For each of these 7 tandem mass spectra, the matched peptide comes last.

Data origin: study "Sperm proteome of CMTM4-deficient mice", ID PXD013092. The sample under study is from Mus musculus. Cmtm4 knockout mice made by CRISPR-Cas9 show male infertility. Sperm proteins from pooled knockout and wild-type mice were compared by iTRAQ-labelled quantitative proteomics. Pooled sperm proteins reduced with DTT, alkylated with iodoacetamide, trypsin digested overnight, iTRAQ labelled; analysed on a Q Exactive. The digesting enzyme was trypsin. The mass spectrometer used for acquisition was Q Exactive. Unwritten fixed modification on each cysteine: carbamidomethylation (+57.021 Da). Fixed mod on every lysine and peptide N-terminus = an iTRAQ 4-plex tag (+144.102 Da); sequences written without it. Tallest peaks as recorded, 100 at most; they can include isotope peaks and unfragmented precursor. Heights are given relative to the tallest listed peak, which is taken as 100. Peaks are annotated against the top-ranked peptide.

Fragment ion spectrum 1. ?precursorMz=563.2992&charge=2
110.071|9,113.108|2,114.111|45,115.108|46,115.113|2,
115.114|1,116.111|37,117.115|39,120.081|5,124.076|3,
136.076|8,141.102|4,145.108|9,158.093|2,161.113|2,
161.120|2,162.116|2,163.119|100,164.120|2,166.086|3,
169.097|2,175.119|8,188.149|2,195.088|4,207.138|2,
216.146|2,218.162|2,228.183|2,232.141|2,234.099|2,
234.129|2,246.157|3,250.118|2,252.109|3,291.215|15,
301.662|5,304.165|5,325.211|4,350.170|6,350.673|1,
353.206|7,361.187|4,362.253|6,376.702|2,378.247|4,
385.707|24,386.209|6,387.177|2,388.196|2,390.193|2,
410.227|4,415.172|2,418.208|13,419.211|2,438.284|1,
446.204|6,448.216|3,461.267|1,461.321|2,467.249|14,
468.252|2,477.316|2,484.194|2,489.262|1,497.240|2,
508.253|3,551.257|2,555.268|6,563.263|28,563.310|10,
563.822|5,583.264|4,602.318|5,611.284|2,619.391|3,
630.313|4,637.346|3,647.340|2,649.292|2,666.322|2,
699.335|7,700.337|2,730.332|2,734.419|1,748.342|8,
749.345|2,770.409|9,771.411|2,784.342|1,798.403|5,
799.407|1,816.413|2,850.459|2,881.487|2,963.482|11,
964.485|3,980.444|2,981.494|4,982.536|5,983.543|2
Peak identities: y1 at 291.215; y2 at 378.247; y3 at 477.316; y4 at 637.346; y6 at 850.459; b2 at 390.193; b3 at 489.262; b4 at 649.292; a3 at 461.267; intact tag at 145.108; reporter at 114.111; reporter at 115.108; reporter at 115.113; reporter at 115.114; reporter at 116.111; reporter at 117.115
Candidate: MNVCVSK
Probability correct: 0.90

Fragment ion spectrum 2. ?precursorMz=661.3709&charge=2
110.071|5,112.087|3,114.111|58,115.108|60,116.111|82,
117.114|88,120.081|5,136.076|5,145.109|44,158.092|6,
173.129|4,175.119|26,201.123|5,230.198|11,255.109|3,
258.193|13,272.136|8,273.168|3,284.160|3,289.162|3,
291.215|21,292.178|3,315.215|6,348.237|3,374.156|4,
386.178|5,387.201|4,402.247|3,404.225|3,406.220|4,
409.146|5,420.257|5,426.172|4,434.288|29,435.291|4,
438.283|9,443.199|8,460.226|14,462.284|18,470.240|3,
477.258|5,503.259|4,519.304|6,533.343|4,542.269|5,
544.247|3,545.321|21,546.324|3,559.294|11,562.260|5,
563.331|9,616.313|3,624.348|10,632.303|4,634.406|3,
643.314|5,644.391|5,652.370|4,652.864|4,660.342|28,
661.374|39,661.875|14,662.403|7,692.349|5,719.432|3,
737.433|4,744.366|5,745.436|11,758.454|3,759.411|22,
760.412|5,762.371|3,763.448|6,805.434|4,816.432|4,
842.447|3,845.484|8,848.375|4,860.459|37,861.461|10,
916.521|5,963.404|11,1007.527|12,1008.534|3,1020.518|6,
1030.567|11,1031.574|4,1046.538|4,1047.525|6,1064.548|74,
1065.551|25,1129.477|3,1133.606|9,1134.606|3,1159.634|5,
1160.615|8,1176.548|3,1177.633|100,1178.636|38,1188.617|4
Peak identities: y1 at 175.119; y2 at 289.162; y4 at 460.226; y5 at 559.294; y7 at 759.411; y8 at 860.459; y9 at 1007.527; y10 at 1064.548; b1 at 258.193; b2 at 315.215; b3 at 462.284; b4 at 563.331; b6 at 763.448; y1-NH3 at 158.092; y2-NH3 at 272.136; y3-NH3 at 386.178; y4-NH3 at 443.199; y5-NH3 at 542.269; y6-NH3 at 643.314; y8-H2O at 842.447; y10-H2O at 1046.538; y10-NH3 at 1047.525; b4-H2O at 545.321; b5-H2O at 644.391; b6-H2O at 745.436; a1 at 230.198; a3 at 434.288; precursor-H2O^2 at 652.370; precursor-NH3^2 at 652.864; precursor^2 at 661.374; int(TV-CO) at 173.129; int(TV) at 201.123; immonium R-NH3 at 112.087; immonium F at 120.081; intact tag at 145.109; reporter at 114.111; reporter at 115.108; reporter at 116.111; reporter at 117.114; a3 13C at 435.291; b4-H2O 13C at 546.324; precursor^2 13C at 661.875; y7 13C at 760.412; y8 13C at 861.461; y9 13C at 1008.534; y10 13C at 1065.551
Candidate: LGFTVTVGNNR
Probability correct: 0.99

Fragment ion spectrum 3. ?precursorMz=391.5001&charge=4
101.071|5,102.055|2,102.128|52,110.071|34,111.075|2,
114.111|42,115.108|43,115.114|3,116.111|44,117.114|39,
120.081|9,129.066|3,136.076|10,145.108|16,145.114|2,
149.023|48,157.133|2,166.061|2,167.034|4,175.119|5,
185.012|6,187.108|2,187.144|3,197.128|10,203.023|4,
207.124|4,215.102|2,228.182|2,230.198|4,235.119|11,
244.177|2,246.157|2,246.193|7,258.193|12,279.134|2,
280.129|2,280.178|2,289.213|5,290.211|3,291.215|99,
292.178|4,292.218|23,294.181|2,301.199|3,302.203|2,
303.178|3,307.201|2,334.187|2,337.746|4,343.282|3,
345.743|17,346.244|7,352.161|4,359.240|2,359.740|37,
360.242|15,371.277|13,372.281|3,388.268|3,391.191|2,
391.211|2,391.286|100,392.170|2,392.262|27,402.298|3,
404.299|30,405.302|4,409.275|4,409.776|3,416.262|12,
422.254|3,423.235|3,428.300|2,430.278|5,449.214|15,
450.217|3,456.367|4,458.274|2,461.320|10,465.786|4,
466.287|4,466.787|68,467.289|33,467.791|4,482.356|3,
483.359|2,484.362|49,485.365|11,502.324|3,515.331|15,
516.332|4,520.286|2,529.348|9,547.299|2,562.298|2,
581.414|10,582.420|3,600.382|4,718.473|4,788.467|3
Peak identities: y1 at 291.215; y2 at 404.299; b1 at 258.193; b2 at 371.277; b3 at 484.362; b4 at 581.414; b5 at 718.473; b5^2 at 359.740; b6^2 at 409.275; b7^2 at 466.787; y3-NH3 at 515.331; a1 at 230.198; a2 at 343.282; a3 at 456.367; int(VD-CO) at 187.108; int(PH-CO) at 207.124; int(VD) at 215.102; int(PH) at 235.119; int(PHV) at 334.187; int(HVD) at 352.161; int(PHVD) at 449.214; immonium Q at 101.071; immonium H at 110.071; intact tag at 145.108; reporter at 114.111; reporter at 115.108; reporter at 115.114; reporter at 116.111; reporter at 117.114; immonium H 13C at 111.075; y1 13C at 292.218; b5^2 13C at 360.242; b2 13C at 372.281; y2 13C at 405.302; b6^2 13C at 409.776; int(PHVD) 13C at 450.217; b7^2 13C at 467.289; b7^2 13C2 at 467.791; b3 13C at 485.365; y3-NH3 13C at 516.332; b4 13C at 582.420
Candidate: LILPHVDVQLK
Probability correct: 0.99

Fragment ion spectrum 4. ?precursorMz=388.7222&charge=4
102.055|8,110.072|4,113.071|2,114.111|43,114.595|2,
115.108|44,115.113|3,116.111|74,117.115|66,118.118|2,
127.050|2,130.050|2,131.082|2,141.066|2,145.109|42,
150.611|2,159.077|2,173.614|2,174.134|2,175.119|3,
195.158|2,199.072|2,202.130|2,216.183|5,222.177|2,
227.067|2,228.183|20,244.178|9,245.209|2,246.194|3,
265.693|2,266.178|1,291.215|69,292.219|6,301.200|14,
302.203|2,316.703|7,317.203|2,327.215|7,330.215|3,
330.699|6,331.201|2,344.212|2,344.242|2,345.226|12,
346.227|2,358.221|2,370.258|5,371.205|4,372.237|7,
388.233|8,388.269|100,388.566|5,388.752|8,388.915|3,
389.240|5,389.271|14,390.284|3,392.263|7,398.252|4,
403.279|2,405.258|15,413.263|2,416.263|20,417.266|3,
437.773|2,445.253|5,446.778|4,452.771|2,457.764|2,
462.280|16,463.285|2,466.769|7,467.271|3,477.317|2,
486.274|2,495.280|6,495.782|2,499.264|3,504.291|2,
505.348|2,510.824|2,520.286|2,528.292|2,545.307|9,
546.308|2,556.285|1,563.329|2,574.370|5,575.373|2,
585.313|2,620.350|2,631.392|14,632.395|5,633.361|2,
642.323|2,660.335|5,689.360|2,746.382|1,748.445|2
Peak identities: y1 at 291.215; y2 at 405.258; y3 at 462.280; y4 at 563.329; y5 at 620.350; y6^2 at 446.778; y7^2 at 504.291; b1 at 244.178; b2 at 345.226; b3 at 416.263; b4 at 545.307; b5 at 660.335; b6^2 at 466.769; b7^2 at 495.280; y3-NH3 at 445.253; y6-H2O^2 at 437.773; b2-H2O at 327.215; b3-H2O at 398.252; b5-H2O at 642.323; b6-H2O^2 at 457.764; b7-H2O^2 at 486.274; a1 at 216.183; int(GT-CO) at 131.082; int(GT-H2O) at 141.066; int(GT) at 159.077; int(DK) at 388.233; immonium E at 102.055; intact tag at 145.109; reporter at 114.111; reporter at 115.108; reporter at 115.113; reporter at 116.111; reporter at 117.115; reporter 13C at 118.118; y1 13C at 292.219; b2 13C at 346.227; b3 13C at 417.266; y3 13C at 463.285; b6^2 13C at 467.271; b7^2 13C at 495.782; b4 13C at 546.308
Candidate: VTAEDKGTGNK
Probability correct: 0.99

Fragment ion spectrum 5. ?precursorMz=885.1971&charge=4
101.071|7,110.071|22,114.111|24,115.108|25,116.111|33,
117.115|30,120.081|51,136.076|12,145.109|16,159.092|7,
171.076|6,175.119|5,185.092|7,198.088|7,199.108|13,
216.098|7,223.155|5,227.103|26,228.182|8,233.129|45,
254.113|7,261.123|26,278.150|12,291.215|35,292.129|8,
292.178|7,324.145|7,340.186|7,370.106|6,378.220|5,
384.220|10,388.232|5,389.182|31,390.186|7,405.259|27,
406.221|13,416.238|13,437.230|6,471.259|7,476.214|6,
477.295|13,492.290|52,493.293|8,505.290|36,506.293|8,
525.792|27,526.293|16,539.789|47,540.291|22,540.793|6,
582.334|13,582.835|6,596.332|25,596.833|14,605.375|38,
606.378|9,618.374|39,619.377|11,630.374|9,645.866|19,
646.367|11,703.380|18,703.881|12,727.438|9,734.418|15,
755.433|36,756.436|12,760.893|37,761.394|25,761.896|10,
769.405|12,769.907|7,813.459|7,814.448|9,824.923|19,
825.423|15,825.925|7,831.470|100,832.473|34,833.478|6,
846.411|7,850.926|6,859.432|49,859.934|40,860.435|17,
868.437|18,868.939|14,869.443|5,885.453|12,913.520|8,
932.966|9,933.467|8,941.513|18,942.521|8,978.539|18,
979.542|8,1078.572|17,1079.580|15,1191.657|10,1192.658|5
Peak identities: y1 at 291.215; y2 at 405.259; y3 at 492.290; y4 at 605.375; y5 at 734.418; y6 at 831.470; y6^2 at 416.238; y7 at 978.539; b1 at 292.178; b2 at 406.221; b3 at 505.290; b4 at 618.374; b5 at 755.433; b5^2 at 378.220; b6 at 941.513; b6^2 at 471.259; b7 at 1078.572; b7^2 at 539.789; b8 at 1191.657; b8^2 at 596.332; b9^2 at 645.866; b10^2 at 703.380; b11^2 at 760.893; b12^2 at 824.923; b13^2 at 868.437; y2-NH3 at 388.232; y6-H2O at 813.459; y6-NH3 at 814.448; b13-H2O^2 at 859.432; b14-H2O^2 at 932.966; a3 at 477.295; a5 at 727.438; a6 at 913.520; int(QS-H2O) at 198.088; int(PE-CO) at 199.108; int(QS) at 216.098; int(PE) at 227.103; int(PY-CO) at 233.129; int(PY) at 261.123; int(YQ) at 292.129; int(HW) at 324.145; int(PEL) at 340.186; int(PYQ) at 389.182; int(LHW) at 437.230; int(PYQS) at 476.214; immonium Q at 101.071; immonium H at 110.071; immonium F at 120.081; immonium Y at 136.076; immonium W at 159.092; intact tag at 145.109; reporter at 114.111; reporter at 115.108; reporter at 116.111; reporter at 117.115; int(PYQ) 13C at 390.186; y3 13C at 493.293; b3 13C at 506.293; b7^2 13C at 540.291; b7^2 13C2 at 540.793; b8^2 13C at 596.833; y4 13C at 606.378; b4 13C at 619.377; b9^2 13C at 646.367; b10^2 13C at 703.881; b5 13C at 756.436; b11^2 13C at 761.394; b11^2 13C2 at 761.896; b12^2 13C at 825.423; b12^2 13C2 at 825.925; y6 13C at 832.473; y6 13C2 at 833.478; b13-H2O^2 13C at 859.934; b13-H2O^2 13C2 at 860.435; b13^2 13C at 868.939; b13^2 13C2 at 869.443; b14-H2O^2 13C at 933.467; b6 13C at 942.521; y7 13C at 979.542; b7 13C at 1079.580; b8 13C at 1192.658
Candidate: FNVLHWHIVDDQSFPYQSTTFPELSNK
Probability correct: 0.99

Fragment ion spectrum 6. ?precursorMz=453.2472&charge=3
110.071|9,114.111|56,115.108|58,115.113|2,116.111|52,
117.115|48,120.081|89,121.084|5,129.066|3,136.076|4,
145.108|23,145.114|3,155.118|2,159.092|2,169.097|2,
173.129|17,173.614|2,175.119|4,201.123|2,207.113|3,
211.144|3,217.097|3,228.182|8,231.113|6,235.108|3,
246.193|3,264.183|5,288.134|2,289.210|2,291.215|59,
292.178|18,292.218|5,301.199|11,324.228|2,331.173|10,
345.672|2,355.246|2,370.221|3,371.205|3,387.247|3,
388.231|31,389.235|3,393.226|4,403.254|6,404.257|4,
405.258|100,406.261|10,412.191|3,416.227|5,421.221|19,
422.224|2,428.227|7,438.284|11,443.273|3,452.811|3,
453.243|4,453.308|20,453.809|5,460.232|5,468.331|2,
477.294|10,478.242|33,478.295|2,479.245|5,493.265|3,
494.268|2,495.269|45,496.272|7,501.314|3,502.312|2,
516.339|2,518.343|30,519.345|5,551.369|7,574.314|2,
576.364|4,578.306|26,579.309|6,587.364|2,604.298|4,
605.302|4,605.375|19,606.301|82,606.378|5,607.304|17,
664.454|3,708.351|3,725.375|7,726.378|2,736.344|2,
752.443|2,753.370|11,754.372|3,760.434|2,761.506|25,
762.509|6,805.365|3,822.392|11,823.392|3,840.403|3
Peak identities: y1 at 291.215; y2 at 405.258; y3 at 518.343; y4 at 605.375; y5 at 752.443; b1 at 292.178; b2 at 421.221; b3 at 478.242; b4 at 606.301; b5 at 753.370; b6 at 840.403; y2-H2O at 387.247; y2-NH3 at 388.231; y3-NH3 at 501.314; y4-H2O at 587.364; b3-H2O at 460.232; b5-NH3 at 736.344; b6-H2O at 822.392; a1 at 264.183; a2 at 393.226; a4 at 578.306; a5 at 725.375; int(SI-CO) at 173.129; int(SI) at 201.123; int(FS-CO) at 207.113; int(FS-H2O) at 217.097; int(FS) at 235.108; immonium F at 120.081; intact tag at 145.108; reporter at 114.111; reporter at 115.108; reporter at 115.113; reporter at 116.111; reporter at 117.115; immonium F 13C at 121.084; y1 13C at 292.218; y2-NH3 13C at 389.235; y2 13C at 406.261; b2 13C at 422.224; b3 13C at 479.245; y3 13C at 519.345; a4 13C at 579.309; y4 13C at 606.378; b4 13C at 607.304; a5 13C at 726.378; b5 13C at 754.372; b6-H2O 13C at 823.392
Candidate: FEGQFSINK
Probability correct: 0.99

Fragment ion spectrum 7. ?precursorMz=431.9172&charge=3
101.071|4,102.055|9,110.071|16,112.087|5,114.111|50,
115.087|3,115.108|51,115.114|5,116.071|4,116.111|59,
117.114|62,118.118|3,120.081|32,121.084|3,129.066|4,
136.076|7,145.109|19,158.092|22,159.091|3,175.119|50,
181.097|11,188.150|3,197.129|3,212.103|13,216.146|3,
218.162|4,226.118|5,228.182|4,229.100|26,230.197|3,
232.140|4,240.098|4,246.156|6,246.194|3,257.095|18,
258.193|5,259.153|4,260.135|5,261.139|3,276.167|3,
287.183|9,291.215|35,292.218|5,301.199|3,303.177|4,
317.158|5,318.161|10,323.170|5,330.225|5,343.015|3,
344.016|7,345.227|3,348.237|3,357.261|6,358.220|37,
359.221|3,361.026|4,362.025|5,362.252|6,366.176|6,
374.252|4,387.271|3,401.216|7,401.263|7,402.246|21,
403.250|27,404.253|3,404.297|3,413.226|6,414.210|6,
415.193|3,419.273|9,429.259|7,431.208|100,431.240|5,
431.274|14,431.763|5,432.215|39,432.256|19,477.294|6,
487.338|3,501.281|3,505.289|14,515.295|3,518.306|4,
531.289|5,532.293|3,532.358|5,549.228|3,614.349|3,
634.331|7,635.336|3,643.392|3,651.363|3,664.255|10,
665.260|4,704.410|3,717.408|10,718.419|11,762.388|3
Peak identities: y1 at 291.215; y2 at 419.273; y3 at 532.358; b1 at 216.146; b2 at 287.183; b3 at 358.220; b4 at 505.289; b5 at 634.331; b6 at 762.388; y2-H2O at 401.263; y2-NH3 at 402.246; y4-NH3 at 643.392; y8-NH3^2 at 531.289; a1 at 188.150; a3 at 330.225; a4 at 477.294; immonium Q at 101.071; immonium E at 102.055; immonium F at 120.081; intact tag at 145.109; reporter at 114.111; reporter at 115.108; reporter at 115.114; reporter at 116.111; reporter at 117.114; reporter 13C at 118.118; immonium F 13C at 121.084; y1 13C at 292.218; b3 13C at 359.221; b5 13C at 635.336
Candidate: AAAFEQLQK
Probability correct: 0.99